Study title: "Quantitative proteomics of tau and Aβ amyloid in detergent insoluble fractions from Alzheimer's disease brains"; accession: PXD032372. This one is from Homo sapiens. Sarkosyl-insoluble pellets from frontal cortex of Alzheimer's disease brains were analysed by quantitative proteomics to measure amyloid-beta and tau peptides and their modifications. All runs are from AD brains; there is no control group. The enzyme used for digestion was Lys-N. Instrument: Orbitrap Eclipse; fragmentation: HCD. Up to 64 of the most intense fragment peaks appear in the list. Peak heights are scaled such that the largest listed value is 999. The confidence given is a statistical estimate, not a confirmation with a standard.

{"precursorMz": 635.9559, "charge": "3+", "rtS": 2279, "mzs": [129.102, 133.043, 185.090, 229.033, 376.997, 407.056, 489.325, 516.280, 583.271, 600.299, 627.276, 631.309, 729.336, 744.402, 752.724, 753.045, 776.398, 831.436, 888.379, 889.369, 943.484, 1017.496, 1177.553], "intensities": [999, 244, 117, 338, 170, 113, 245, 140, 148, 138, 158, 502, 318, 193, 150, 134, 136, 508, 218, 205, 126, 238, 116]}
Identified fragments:
516.280,y4
631.309,y5 +D
744.402,y6 +I
831.436,y7 +S
1017.496,y9 +GE
600.299,b5
729.336,b6 +E
889.369,b7 +C[Carbamidomethyl]
185.090,b3-H2O(2+)
583.271,b5-NH3
133.043,Imm-C(cam)
Peptide: KEEVNEC[Carbamidomethyl]GESIDRNNL [90%]
Mods: carbamidomethylation on C7
Monoisotopic mass: 1904.8534 Da
Backbone bonds with an ion: 7 of 15
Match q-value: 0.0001
From protein: Pleckstrin homology domain-containing family A member 1 (PLEKHA1, Q9HB21)
Location: 157-172
Protein's organism: Homo sapiens
Neutral mass: 1904.846 Da
Residues whose order the peaks leave open: K1-N5, G8-E9, R13-L16